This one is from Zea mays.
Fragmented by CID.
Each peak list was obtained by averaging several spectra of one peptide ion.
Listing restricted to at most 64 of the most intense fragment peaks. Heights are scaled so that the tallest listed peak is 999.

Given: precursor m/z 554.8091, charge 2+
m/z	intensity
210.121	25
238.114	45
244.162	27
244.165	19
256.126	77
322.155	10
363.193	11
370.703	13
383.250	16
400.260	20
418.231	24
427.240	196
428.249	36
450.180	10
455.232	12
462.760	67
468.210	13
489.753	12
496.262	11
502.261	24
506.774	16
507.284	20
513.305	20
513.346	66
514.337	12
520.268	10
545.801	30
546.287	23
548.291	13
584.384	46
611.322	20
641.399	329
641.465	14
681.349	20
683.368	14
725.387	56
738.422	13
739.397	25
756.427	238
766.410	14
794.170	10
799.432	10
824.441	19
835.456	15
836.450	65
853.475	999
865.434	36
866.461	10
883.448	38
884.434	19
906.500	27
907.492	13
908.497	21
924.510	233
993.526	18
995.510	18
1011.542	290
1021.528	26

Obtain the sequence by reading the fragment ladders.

Neutral precursor mass: 1107.604 Da, from m/z 554.8091 at charge 2+.

Take water plus a proton (19.018) as the start and read the y series from the C-terminus:
y2 244.165: +225.147 = perhaps K + P (order unknown)
y3 400.260: +156.095 = R
y4 513.346: +113.086 = L/I
y5 584.384: +71.038 = A
y6 641.399: +57.015 = G
y7 756.427: +115.028 = D
y8 853.475: +97.048 = P
y9 924.510: +71.035 = A
y10 1011.542: +87.032 = S
The whole peptide (MH+) lies 97.07 above the last y ion, matching P

The b ions, taken from the N-terminus, build up from a proton (1.007):
b 256.126: +255.119 = residues not identified by this step
b 468.210: +212.084 = perhaps D + P (order unknown)
b 865.434: +397.224 = residues not identified by this step
From the final b ion to the full peptide (MH+, water subtracted): 225.17 = perhaps K + P (order unknown)

These singly charged ions give only part of the sequence: PSAPDGALR[gap 225.147]. Any L could be I.

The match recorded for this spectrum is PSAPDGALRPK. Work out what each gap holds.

225.147: PK, 225.148 by calculation
Total: 1107.604 Da calculated, 1107.604 Da from the precursor.

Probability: 99%
Labelled peaks: 238.114 (b3-H2O), 244.165 (y2), 256.126 (b3), 400.260 (y3), 418.231 (y8-H2O^2), 427.240 (y8^2), 462.760 (y9^2), 468.210 (b5), 513.346 (y4), 545.801 (precursor-H2O^2), 546.287 (precursor-NH3^2), 584.384 (y5), 641.399 (y6), 738.422 (y7-H2O), 739.397 (y7-NH3), 756.427 (y7), 835.456 (y8-H2O), 836.450 (y8-NH3), 853.475 (y8), 865.434 (b9), 906.500 (y9-H2O), 907.492 (y9-NH3), 924.510 (y9), 993.526 (y10-H2O), 1011.542 (y10)